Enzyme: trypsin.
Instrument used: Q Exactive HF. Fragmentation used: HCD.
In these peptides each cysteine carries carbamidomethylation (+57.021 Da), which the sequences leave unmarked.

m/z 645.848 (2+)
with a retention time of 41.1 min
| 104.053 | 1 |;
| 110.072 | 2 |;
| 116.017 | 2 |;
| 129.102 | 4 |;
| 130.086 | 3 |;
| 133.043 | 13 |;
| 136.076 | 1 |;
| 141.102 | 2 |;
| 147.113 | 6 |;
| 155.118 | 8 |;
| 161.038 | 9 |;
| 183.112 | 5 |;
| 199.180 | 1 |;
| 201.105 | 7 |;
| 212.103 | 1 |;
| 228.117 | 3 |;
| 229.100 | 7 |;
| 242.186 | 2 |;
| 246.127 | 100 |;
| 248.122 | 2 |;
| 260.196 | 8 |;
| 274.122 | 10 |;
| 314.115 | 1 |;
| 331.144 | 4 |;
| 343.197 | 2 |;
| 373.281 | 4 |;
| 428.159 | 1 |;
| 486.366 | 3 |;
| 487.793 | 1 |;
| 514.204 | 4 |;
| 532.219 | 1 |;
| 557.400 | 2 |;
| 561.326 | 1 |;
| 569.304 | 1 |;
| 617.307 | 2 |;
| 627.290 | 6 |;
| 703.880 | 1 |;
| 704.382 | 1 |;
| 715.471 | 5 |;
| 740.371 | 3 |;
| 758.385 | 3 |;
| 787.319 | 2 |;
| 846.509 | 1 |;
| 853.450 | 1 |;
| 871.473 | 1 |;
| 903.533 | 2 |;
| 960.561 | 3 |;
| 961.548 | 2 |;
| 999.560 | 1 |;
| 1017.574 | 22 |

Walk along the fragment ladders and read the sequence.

The precursor is at m/z 645.848, its charge is 2+, and its neutral mass is 1289.681 Da.

The y series is read from the C-terminus and starts from water plus a proton (19.018):
y1 147.113: +128.095 = K
y2 260.196: +113.083 = L/I
y3 373.281: +113.085 = L/I
y4 486.366: +113.085 = L/I
y5 557.400: +71.034 = A
y7 715.471: +158.071 = a gap (could be A + S, or G + T, in either order)
y8 846.509: +131.038 = M
y9 903.533: +57.024 = G
y10 960.561: +57.028 = G
y11 1017.574: +57.013 = G
Whole peptide (MH+) minus the last y ion: 273.11 = a gap (could be C(+57.02) + L/I, or S + W, in either order)

b ions in order from the N-terminus, measured from a proton (1.007):
b2 274.122: +273.115 = a gap (could be C(+57.02) + L/I, or S + W, in either order)
b3 331.144: +57.022 = G

Putting the steps together: (273.115 Da)GGGM(158.071 Da)ALLLK. This is not a full sequence. I and L are not distinguished.

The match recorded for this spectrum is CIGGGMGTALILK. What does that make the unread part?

273.115 = C(cam)I (calculated 273.115)
158.071 = GT (calculated 158.069)
Calculated mass 1289.684 Da; observed 1289.681 Da.

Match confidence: 0.99
Peak labels: [(246.127, "a_2"), (1017.574, "y_11"), (133.043, "a_1"), (274.122, "b_2"), (260.196, "y_2"), (147.113, "y_1"), (715.471, "y_7"), (331.144, "b_3"), (373.281, "y_3"), (129.102, "y_1-H2O"), (486.366, "y_4"), (130.086, "y_1-NH3"), (960.561, "y_10"), (903.533, "y_9"), (343.197, "internal-GTAL"), (242.186, "y_2-H2O"), (787.319, "b_9-H2O"), (557.400, "y_5"), (846.509, "y_8"), (999.560, "y_11-H2O"), (104.053, "Imm-M")]